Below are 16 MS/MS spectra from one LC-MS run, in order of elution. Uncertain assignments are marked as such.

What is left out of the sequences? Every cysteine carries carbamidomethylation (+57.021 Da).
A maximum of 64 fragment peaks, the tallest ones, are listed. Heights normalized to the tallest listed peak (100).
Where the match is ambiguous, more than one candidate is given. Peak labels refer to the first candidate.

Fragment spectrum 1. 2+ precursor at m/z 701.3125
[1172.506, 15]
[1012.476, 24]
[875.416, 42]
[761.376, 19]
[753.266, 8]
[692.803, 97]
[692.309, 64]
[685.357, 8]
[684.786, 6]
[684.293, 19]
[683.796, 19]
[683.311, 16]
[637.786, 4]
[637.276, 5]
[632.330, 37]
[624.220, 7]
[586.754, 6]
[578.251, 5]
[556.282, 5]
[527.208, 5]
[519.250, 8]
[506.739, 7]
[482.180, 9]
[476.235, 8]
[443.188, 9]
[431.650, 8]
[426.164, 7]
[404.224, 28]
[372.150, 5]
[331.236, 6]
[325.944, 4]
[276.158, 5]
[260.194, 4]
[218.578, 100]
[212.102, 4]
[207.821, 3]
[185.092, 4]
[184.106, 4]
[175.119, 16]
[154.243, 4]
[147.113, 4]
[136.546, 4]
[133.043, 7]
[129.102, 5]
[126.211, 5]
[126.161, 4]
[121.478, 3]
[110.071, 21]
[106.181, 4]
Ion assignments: immonium H = 110.071, immonium C(cam) = 133.043, y1 = 175.119, b2-H2O = 212.102, y3 = 404.224, y8^2 = 506.739, y4 = 519.250, b4 = 527.208, y9-NH3^2 = 578.251, y9^2 = 586.754, b5-NH3 = 624.220, y5 = 632.330, y10^2 = 637.276, prec-H2O^2 = 692.309, prec-NH3^2 = 692.803, b6-NH3 = 753.266, y6 = 761.376, y7 = 875.416, y8 = 1012.476, y9 = 1172.506
Match: QTCHNELN[Deamidated]QTR (prob. 95%)
Formula: C54H88N20O22S
Cleavages seen: 9 of 10
Measured neutral mass: 1400.610 Da
Order taken from the database: Q9-T10

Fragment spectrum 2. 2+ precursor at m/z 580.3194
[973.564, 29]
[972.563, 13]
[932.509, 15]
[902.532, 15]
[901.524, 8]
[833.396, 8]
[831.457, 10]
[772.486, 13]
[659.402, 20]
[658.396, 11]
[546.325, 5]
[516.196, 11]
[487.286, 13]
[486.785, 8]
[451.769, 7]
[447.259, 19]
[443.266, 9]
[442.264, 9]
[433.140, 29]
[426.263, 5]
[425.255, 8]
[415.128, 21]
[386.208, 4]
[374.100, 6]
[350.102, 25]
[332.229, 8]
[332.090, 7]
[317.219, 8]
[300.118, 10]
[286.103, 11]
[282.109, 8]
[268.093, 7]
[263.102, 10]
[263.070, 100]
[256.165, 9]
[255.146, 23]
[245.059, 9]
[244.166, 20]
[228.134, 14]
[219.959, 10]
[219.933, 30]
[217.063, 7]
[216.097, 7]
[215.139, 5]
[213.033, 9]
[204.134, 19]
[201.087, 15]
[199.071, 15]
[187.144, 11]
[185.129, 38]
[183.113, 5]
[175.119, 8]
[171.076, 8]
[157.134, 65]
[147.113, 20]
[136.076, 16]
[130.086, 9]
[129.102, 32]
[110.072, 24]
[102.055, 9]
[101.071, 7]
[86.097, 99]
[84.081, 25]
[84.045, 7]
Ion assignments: immonium K-NH3 = 84.081, immonium L/I = 86.097, y1-H2O = 129.102, y1-NH3 = 130.086, y1 = 147.113, b2 = 228.134, y3 = 332.229, b4 = 386.208, y4 = 447.259, y5 = 546.325, y6 = 659.402, y8 = 831.457, y9 = 932.509
Match: INTGDLVN[Deamidated]GKK (prob. 95%)
Formula: C49H86N14O18
Cleavages seen: 8 of 10
Source protein: Peroxiredoxin-5 (Prx5, Q960M4)
Measured neutral mass: 1158.624 Da
Order taken from the database: I1-N2, G9-K10

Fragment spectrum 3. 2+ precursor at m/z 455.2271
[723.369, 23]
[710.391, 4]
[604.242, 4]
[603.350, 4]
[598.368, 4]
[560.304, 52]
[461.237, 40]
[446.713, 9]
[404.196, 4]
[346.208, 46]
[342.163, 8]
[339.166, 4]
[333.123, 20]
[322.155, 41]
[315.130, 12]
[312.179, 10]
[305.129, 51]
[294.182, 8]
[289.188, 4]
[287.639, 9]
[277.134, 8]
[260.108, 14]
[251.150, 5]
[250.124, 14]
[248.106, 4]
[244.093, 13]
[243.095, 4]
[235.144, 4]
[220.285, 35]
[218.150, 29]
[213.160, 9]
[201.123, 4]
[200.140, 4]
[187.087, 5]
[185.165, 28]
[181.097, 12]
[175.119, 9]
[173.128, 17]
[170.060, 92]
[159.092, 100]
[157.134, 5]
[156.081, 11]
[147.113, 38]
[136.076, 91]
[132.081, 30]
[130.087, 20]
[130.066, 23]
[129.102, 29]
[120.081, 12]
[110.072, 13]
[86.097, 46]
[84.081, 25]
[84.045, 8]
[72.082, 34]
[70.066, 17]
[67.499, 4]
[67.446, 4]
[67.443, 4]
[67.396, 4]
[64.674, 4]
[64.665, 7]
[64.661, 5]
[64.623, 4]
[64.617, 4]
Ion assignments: immonium V = 72.082, immonium K-NH3 = 84.081, y1-H2O = 129.102, y1-NH3 = 130.087, immonium Y = 136.076, y1 = 147.113, immonium W = 159.092, y2-H2O = 200.140, y2-NH3 = 201.123, y2 = 218.150, int(DGA) = 244.093, y3 = 289.188, int(DGAA) = 315.130, a2 = 322.155, y4 = 346.208, prec-NH3^2 = 446.713, y5 = 461.237, y6 = 560.304, y7 = 723.369
Match: WYVDGAAK (prob. 99%)
Formula: C43H60N10O12
Cleavages seen: 7 of 7
Source protein: NADH dehydrogenase [ubiquinone] iron-sulfur protein 4, mitochondrial (ND-18, Q9VWI0)
Measured neutral mass: 908.440 Da
Order taken from the database: none

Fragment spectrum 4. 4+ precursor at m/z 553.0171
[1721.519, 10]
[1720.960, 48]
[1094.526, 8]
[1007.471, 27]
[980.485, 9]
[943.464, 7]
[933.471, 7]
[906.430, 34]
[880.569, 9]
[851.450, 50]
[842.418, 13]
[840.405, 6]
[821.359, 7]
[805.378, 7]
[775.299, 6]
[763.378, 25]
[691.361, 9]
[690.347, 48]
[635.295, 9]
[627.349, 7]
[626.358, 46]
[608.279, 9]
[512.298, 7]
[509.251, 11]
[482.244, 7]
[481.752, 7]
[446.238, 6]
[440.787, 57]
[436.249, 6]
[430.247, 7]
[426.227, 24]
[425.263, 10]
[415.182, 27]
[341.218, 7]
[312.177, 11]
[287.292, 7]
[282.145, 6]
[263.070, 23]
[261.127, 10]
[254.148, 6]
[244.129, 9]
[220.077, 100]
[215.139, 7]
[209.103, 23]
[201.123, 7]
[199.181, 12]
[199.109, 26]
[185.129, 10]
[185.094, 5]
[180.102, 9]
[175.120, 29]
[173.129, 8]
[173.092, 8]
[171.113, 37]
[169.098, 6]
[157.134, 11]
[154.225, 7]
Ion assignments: y1 = 175.120, b2 = 209.103, y2 = 312.177, y3 = 425.263, y7^2 = 426.227, y8-H2O^2 = 481.752, y8-NH3^2 = 482.244, y4 = 512.298, b6-H2O = 608.279, y14^2 = 842.418, y7 = 851.450, y8 = 980.485, y9 = 1094.526
Match: AHTQSTIDM[Oxidation]LNEPQNSLHR with an M+1 precursor (prob. 98%)
Formula: C90H146N30O33S
Cleavages seen: 9 of 18
Source protein: MICOS complex subunit (Mic26-27, Q9VEY5)
Measured neutral mass: 2208.039 Da (M+1 peak)
Order taken from the database: A1-H2, T3-S5, T6-L10, P13-N15

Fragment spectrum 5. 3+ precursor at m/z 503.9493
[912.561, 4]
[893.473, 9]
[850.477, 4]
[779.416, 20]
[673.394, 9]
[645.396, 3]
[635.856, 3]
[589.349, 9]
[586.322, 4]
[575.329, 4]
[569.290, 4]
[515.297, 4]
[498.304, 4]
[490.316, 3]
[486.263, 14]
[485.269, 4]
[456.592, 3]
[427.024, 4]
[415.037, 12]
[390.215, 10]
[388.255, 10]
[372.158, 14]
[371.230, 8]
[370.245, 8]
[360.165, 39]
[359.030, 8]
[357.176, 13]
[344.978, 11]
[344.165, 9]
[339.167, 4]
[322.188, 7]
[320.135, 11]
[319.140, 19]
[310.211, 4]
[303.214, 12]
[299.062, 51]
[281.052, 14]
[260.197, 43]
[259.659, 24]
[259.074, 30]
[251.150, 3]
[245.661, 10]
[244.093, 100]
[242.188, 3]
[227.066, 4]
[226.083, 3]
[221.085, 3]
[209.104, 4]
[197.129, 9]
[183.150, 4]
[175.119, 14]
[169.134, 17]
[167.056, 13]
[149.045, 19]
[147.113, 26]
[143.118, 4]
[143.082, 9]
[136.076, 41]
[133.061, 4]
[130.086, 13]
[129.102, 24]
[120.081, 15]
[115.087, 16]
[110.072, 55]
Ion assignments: immonium H = 110.072, a2 = 115.087, immonium Y = 136.076, b2 = 143.082, int(PVL) = 310.211, y2 = 319.140, int(LAH) = 322.188, y6^2 = 390.215, y12^3 = 456.592, y4 = 569.290, y10^2 = 586.322, int(PVLAHA) = 589.349, y11^2 = 635.856, y6 = 779.416
Match: AAPVLAHAPLLHHY (prob. 65%)
Measured neutral mass: 1508.826 Da

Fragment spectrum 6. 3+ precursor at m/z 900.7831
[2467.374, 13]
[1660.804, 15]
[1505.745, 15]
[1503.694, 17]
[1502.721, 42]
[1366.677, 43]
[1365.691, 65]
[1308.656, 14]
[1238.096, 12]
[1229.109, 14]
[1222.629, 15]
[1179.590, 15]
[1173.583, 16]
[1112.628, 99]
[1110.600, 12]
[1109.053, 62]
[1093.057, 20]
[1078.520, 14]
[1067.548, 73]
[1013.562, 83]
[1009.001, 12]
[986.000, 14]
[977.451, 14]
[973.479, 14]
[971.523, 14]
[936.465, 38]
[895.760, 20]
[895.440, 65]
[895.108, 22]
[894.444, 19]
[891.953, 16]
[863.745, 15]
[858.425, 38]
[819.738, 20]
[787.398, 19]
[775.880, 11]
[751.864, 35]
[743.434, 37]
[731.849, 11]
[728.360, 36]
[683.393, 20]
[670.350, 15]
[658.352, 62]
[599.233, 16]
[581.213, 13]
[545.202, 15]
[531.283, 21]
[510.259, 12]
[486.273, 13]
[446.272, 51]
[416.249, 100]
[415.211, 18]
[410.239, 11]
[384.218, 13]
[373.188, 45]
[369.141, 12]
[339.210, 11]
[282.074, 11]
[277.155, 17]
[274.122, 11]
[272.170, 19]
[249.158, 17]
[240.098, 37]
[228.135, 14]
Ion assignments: b2-NH3 = 240.098, b3-NH3 = 369.141, y4 = 446.272, b5-NH3 = 599.233, y6 = 658.352, y14^2 = 751.864, y7 = 787.398, y8 = 858.425, prec-H2O^3 = 894.444, y18^2 = 936.465, y9 = 971.523, y19^2 = 986.000, y21^2 = 1093.057, b11-H2O = 1179.590, y12 = 1308.656, y13 = 1365.691, y14 = 1502.721
Match: QQEETLVNGVVHGSYSLAEPDGTIR with an M+1 precursor (prob. 90%)
Formula: C115H183N33O42
Cleavages seen: 11 of 24
Measured neutral mass: 2699.327 Da (M+1 peak)
Order taken from the database: Q1-E4, T5-L6, N8-V11, S14-S16, P20-D21, G22-R25

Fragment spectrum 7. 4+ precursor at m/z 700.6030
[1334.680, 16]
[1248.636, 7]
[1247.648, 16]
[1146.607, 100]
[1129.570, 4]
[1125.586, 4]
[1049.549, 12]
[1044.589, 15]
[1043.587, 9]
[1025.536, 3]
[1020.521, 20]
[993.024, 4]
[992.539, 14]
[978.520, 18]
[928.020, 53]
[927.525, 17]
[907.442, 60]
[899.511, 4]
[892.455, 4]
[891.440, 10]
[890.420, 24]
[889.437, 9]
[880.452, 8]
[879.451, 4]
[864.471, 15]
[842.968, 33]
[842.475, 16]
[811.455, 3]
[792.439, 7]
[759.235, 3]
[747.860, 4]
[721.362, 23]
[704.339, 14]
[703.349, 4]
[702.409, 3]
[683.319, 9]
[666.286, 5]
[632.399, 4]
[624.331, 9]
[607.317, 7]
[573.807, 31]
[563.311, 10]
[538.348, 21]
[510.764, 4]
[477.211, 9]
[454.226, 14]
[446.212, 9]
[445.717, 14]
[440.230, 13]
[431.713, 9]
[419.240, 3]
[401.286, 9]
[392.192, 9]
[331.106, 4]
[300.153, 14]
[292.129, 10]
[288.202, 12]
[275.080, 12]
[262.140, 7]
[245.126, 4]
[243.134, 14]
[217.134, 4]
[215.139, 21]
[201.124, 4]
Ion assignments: int(NC) = 275.080, y2 = 288.202, y3 = 401.286, b7-NH3^2 = 445.717, b7^2 = 454.226, b4-NH3 = 477.211, b8^2 = 510.764, y4 = 538.348, y9^2 = 573.807, b5 = 607.317, y10^2 = 624.331, b6-H2O = 703.349, b6-NH3 = 704.339, b6 = 721.362, y12^2 = 747.860, y6 = 864.471, a7 = 879.451, a7 iso1 = 880.452, b7-H2O = 889.437, b7-NH3 = 890.420, b7 = 907.442, y7 = 978.520, b8 = 1020.521, y8 = 1049.549, y9-NH3 = 1129.570, y9 = 1146.607, y10 = 1247.648, y11 = 1334.680
Match: QLHDINWIVANCSTPANYYHILR with an M+1 precursor (prob. 98%)
Formula: C126H188N36O35S
Cleavages seen: 14 of 22
Source protein: 2-oxoglutarate dehydrogenase, mitochondrial (Ogdh1, A8JNU6)
Measured neutral mass: 2798.383 Da (M+1 peak)
Order taken from the database: Q1-I5, V9-N11, L22-R23

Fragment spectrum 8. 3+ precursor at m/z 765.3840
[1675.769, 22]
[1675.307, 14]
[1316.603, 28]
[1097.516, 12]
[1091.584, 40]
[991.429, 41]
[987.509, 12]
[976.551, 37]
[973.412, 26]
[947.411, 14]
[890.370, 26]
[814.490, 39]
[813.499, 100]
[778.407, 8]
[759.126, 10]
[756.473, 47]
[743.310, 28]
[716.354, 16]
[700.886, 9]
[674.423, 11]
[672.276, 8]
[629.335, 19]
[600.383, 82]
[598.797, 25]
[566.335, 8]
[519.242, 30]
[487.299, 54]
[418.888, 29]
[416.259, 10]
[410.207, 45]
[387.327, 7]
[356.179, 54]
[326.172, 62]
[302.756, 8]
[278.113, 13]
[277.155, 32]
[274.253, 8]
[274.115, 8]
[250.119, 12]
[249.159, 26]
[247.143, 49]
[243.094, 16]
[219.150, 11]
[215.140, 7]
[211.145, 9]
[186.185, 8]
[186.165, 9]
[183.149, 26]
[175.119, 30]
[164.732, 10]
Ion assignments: y1 = 175.119, int(PL-CO) = 183.149, int(PL) = 211.145, a2 = 250.119, b2 = 278.113, int(PLD) = 326.172, y3 = 416.259, y4 = 487.299, y5 = 600.383, b5 = 672.276, b6 = 743.310, y7 = 756.473, y8 = 813.499, b7 = 890.370, b8-H2O = 973.412, y9 = 976.551, b8 = 991.429, y10 = 1091.584, b11 = 1316.603
Match: NYQEHAFTPLDYGGVLAQLR with an M+2 precursor (prob. 99%)
Formula: C104H154N28O31
Cleavages seen: 13 of 19
Source protein: SET and MYND domain containing, arthropod-specific, member 6 (SmydA-6, A1ZAP0)
Measured neutral mass: 2293.130 Da (M+2 peak)
Order taken from the database: N1-Y2, Q3-H5, P9-L10, G14-V15, Q18-L19

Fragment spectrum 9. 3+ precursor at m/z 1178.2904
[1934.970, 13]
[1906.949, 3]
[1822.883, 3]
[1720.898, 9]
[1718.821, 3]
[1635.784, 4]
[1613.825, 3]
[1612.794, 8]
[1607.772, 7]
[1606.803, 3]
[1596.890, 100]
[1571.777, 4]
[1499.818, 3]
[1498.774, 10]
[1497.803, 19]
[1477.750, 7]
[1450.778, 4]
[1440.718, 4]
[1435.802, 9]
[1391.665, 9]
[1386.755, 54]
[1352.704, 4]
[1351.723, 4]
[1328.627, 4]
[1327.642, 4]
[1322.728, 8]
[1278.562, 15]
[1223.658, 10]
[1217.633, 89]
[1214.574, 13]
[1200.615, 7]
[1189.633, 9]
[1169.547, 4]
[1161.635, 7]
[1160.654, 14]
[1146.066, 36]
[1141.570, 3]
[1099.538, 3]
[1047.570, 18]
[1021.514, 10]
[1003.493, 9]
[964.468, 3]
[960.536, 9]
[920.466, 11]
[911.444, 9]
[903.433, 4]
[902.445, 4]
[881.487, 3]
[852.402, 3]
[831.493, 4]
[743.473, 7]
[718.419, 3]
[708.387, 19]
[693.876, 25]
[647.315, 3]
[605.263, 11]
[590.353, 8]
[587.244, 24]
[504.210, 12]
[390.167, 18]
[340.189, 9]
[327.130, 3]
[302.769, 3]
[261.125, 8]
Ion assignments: int(PY) = 261.125, int(LPE) = 340.189, int(PYE) = 390.167, int(PYEN) = 504.210, y6 = 590.353, y13^2 = 693.876, b6 = 708.387, y7 = 718.419, y8 = 831.493, b15-NH3^2 = 852.402, b8-H2O = 902.445, b16^2 = 911.444, b8 = 920.466, y9 = 960.536, b9-H2O = 1003.493, b9 = 1021.514, y10 = 1047.570, y11 = 1160.654, a11 = 1189.633, b11 = 1217.633, y13 = 1386.755, b13 = 1477.750, y14 = 1499.818, y15 = 1596.890, b14 = 1606.803, b17 = 1934.970
Match: TIVAWHPDTPVPYENTLPLPEISEIQSSAVVK with an M+2 precursor (prob. 99%)
Formula: C162H252N38O50
Cleavages seen: 16 of 31
Source protein: Large ribosomal subunit protein mL42 (mRpL42, Q7K0A0)
Measured neutral mass: 3531.849 Da (M+2 peak)
Order taken from the database: T1-H6, P7-D8, P10-V11, P12-Y13, N15-T16, P20-E21, S27-K32

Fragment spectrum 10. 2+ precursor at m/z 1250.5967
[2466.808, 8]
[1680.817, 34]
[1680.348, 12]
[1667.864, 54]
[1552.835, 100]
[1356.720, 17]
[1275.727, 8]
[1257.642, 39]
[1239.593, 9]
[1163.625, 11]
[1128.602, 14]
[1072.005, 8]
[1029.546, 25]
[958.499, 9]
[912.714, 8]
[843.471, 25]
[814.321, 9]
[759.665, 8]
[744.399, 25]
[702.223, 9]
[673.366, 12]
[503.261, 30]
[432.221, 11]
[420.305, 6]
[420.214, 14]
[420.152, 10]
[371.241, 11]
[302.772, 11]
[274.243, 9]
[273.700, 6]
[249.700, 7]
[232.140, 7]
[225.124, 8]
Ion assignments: y2 = 232.140, y4 = 432.221, y5 = 503.261, y7 = 673.366, b7-NH3 = 702.223, y8 = 744.399, b8-H2O = 814.321, y9 = 843.471, y10 = 958.499, y12 = 1128.602, y13 = 1257.642, y14 = 1356.720, y16 = 1552.835, y17 = 1667.864
Match: ESSDGENIDPVVEVADVAAVAAEGR with an M+1 precursor (prob. 98%)
Formula: C103H167N29O43
Cleavages seen: 12 of 24
Measured neutral mass: 2499.179 Da (M+1 peak)
Order taken from the database: E1-I8, P10-V11, V14-A15, A19-V20, A22-E23, G24-R25

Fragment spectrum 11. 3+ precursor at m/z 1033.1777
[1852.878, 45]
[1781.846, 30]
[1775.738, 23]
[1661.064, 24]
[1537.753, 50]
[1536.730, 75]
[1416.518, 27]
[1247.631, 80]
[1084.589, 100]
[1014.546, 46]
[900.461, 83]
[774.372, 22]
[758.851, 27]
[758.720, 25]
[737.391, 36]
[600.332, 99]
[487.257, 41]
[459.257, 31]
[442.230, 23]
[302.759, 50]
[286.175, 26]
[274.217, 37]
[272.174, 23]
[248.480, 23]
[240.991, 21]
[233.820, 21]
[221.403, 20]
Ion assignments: a5 = 459.257, b5 = 487.257, y6 = 600.332, y7 = 737.391, y8 = 900.461, y10 = 1084.589, y11 = 1247.631, y14 = 1536.730, y16 = 1781.846, y17 = 1852.878
Match: ATSNICTAQALLANMSAMYAIYHGPEGLK with an M+1 precursor (prob. 90%)
Formula: C134H214N36O42S3
Cleavages seen: 9 of 28
Source protein: Glycine cleavage system P protein (Gldc, Q9VH09)
Measured neutral mass: 3096.511 Da (M+1 peak)
Order taken from the database: A1-I5, C6-L12, N14-M15, S16-M18, A20-I21, G24-K29

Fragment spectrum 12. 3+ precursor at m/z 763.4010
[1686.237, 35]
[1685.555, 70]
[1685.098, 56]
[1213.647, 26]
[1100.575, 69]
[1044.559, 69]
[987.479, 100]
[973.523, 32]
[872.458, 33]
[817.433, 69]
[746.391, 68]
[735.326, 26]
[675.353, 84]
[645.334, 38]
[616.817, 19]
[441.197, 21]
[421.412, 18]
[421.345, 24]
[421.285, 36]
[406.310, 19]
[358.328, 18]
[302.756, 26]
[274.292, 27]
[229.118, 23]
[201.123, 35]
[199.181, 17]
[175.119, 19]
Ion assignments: y1 = 175.119, a2 = 201.123, b2 = 229.118, b4-H2O = 441.197, y6 = 675.353, y7 = 746.391, y8 = 817.433, y10 = 973.523, y11 = 1044.559
Match: DITELEAPNFIAGVAAGVASWR with an M+1 precursor (prob. 90%)
Formula: C103H159N27O32
Cleavages seen: 7 of 21
Source protein: Proteasome assembly chaperone 1 (PSMG1, Q9VNI4)
Measured neutral mass: 2287.181 Da (M+1 peak)
Order taken from the database: D1-I2, T3-I11, G13-V14, G17-W21
Further peaks fit a co-eluting peptide: FDVNTSAIQVLIDQVNNLER, 3+, precursor 763.40. Ions: y5 = 645.334, y7 = 872.458, y8 = 987.479, y9 = 1100.575, y10 = 1213.647

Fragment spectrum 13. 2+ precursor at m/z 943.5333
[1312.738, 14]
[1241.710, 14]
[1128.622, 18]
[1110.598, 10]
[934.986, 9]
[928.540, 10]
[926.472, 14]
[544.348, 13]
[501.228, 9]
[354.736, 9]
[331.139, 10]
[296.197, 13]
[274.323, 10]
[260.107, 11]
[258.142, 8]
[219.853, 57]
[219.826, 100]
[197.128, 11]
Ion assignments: b3-H2O = 296.197, y5 = 544.348, y9 = 928.540, y11-H2O = 1110.598, y11 = 1128.622, y12 = 1241.710, y13 = 1312.738
Match: LSIMQAIEAGVLDGNLLK with an M+1 precursor (prob. 90%)
Formula: C83H145N21O26S
Cleavages seen: 5 of 17
Source protein: Short stop, isoform H (shot, A1Z9J3)
Measured neutral mass: 1885.052 Da (M+1 peak)
Order taken from the database: L1-Q5, E8-A9, G10-D13, G14-K18

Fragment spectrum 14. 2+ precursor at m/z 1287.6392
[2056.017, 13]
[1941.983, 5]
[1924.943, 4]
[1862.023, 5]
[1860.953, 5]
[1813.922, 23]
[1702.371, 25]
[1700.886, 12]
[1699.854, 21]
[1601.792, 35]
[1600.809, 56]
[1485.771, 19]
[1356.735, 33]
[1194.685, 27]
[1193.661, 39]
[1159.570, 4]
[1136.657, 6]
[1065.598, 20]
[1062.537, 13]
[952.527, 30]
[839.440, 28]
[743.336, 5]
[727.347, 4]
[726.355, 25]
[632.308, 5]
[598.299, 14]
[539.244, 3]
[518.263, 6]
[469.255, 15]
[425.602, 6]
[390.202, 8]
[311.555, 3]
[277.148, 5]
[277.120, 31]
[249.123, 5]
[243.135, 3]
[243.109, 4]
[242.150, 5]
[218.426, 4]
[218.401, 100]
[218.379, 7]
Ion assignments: int(LQ) = 242.150, int(QN) = 243.109, int(EL) = 243.135, a2 = 249.123, b2 = 277.120, b3 = 390.202, y3 = 469.255, b4 = 518.263, y4 = 598.299, b5 = 632.308, y5 = 726.355, b6-NH3 = 743.336, y6 = 839.440, y7 = 952.527, y8 = 1065.598, y9 = 1136.657, y10 = 1193.661, y11 = 1356.735, y12 = 1485.771, y13 = 1600.809, y14 = 1699.854, y15 = 1813.922, y16-NH3 = 1924.943, y16 = 1941.983, y17 = 2056.017
Match: FELQNQNVDEYGALLLQEFFR with an M+1 precursor (prob. 99%)
Formula: C118H173N29O36
Cleavages seen: 17 of 20
Measured neutral mass: 2573.264 Da (M+1 peak)
Order taken from the database: F1-E2, F19-R21

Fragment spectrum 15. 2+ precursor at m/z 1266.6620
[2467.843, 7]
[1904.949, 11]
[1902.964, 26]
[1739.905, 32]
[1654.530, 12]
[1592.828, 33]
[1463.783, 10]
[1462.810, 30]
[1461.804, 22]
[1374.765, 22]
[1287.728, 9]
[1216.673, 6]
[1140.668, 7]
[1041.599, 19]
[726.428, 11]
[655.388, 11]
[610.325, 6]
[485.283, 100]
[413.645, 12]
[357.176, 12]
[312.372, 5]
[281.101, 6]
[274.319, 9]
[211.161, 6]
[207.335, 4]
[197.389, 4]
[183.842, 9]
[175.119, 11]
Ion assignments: y1 = 175.119, int(LDQ) = 357.176, y4 = 485.283, b6-H2O = 610.325, y6 = 655.388, y7 = 726.428, y10 = 1041.599, y11 = 1140.668, y12 = 1287.728, y13 = 1374.765, y14 = 1461.804, y14 iso1 = 1462.810, y15 = 1592.828, y16 = 1739.905, y17 = 1902.964
Match: ASLDQLYFMSSFVTTLAGIPNVR with an M+2 precursor (prob. 99%)
Formula: C115H180N28O34S
Cleavages seen: 12 of 22
Source protein: Aminomethyltransferase (Gcst, Q5BII9)
Measured neutral mass: 2531.309 Da (M+2 peak)
Order taken from the database: A1-L6, T14-L16, G18-I19, P20-V22

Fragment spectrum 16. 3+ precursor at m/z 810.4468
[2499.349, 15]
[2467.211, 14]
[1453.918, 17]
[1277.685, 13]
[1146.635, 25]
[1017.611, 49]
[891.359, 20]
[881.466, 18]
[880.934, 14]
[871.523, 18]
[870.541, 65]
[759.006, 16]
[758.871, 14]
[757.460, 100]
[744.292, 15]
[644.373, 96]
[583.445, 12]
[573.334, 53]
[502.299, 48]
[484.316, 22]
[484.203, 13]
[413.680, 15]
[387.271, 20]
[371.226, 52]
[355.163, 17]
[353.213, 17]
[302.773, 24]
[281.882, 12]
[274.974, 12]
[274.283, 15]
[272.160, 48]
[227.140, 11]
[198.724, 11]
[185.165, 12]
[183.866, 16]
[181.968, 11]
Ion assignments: b3 = 272.160, b4-H2O = 353.213, int(PGAE) = 355.163, b4 = 371.226, y3 = 387.271, int(PGAEE) = 484.203, b5 = 484.316, y4 = 502.299, y5 = 573.334, y6 = 644.373, y7 = 757.460, y8 = 870.541, y16^2 = 880.934, y9 = 1017.611, y10 = 1146.635, y11 = 1277.685
Match: SALVILAPGAEEMEFIIAADVLR with an M+1 precursor (prob. 99%)
Formula: C110H182N26O33S
Cleavages seen: 13 of 22
Source protein: Protein dj-1beta (dj-1beta, Q9VA37)
Measured neutral mass: 2428.319 Da (M+1 peak)
Order taken from the database: S1-L3, L6-A7, P8-E12, V21-R23

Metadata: organism=Drosophila melanogaster. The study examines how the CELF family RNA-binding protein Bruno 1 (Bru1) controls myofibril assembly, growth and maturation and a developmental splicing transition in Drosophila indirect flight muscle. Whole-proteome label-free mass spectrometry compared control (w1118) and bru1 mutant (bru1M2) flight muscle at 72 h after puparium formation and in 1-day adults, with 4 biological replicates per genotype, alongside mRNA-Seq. Conditions of this sample: material: flight muscle. Digested with trypsin. For these measurements the instrument was Q Exactive HF and fragmentation was done by HCD.